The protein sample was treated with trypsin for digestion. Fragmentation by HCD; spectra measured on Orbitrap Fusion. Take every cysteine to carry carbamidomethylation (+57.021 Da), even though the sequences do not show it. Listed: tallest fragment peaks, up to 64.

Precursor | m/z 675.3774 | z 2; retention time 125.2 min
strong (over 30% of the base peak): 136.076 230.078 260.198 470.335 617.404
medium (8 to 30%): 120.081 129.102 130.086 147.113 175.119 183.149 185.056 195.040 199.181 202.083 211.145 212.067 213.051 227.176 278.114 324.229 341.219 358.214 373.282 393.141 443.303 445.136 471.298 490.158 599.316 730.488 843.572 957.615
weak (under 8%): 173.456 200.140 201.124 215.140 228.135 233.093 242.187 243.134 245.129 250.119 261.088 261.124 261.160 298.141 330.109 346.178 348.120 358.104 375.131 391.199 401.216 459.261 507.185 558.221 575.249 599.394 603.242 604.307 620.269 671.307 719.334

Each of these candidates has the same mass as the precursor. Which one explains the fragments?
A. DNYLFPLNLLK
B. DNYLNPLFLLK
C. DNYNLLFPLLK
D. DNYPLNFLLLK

Answer: C
How many b and y ions match? 6 for A, 8 for B, 12 for C and 6 for D.

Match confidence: 0.99
Peak labels:
470.335,y4
230.078,b2
136.076,Imm-Y
617.404,y5
260.198,y2
211.145,internal-PL
278.114,internal-NY
324.229,internal-PLL
730.488,y6
120.081,Imm-F
147.113,y1
358.214,internal-LFP
843.572,y7
183.149,internal-PL-CO
202.083,a2
129.102,y1-H2O
212.067,b2-H2O
213.051,b2-NH3
471.298,internal-LLFP
341.219,internal-NLL
199.181,internal-LL-CO
957.615,y8
393.141,b3
130.086,y1-NH3
490.158,b4-NH3
227.176,internal-LL
373.282,y3
228.135,internal-NL
620.269,b5
391.199,internal-YNL
245.129,internal-FP
261.160,internal-LF
250.119,internal-NY-CO
242.187,y2-H2O
603.242,b5-NH3
200.140,internal-NL-CO
507.185,b4
375.131,b3-H2O